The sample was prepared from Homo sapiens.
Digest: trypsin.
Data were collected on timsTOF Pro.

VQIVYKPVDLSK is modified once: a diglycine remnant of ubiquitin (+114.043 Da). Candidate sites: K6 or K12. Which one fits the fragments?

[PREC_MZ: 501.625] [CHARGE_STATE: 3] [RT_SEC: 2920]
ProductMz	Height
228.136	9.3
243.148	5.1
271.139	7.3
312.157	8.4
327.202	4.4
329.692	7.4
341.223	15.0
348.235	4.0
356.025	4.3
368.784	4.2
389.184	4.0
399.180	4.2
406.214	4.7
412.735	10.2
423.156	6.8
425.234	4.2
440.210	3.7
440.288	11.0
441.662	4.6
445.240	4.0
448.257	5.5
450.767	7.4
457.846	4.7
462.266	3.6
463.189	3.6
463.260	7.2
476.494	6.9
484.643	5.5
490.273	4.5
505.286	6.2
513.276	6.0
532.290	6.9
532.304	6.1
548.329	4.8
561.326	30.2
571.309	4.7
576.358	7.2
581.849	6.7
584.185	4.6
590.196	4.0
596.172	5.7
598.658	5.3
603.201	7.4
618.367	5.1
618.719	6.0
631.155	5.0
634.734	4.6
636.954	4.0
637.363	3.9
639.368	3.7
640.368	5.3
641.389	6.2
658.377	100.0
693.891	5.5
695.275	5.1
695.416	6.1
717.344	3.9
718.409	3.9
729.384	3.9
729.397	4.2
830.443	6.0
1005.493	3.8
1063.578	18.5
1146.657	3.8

It is on K6, making the peptide VQIVYK(gg)PVDLSK. The ions y6^2 at 329.692, y5 at 561.326 and y6 at 658.377 fit K6 and not K12.

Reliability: strong
Peak labels: 561.33 is y5 | 658.38 is y6 | 329.69 is y6^2 | 450.77 is y7^2 | 1063.58 is y8 | 532.29 is y8^2 | 228.14 is b2 | 341.22 is b3 | 440.29 is b4 | 640.37 is y6-H2O | 693.89 is y11-NH3^2 | 463.26 is b7-NH3^2 | 312.16 is int. PVD | 618.37 is int. IVYK(gg)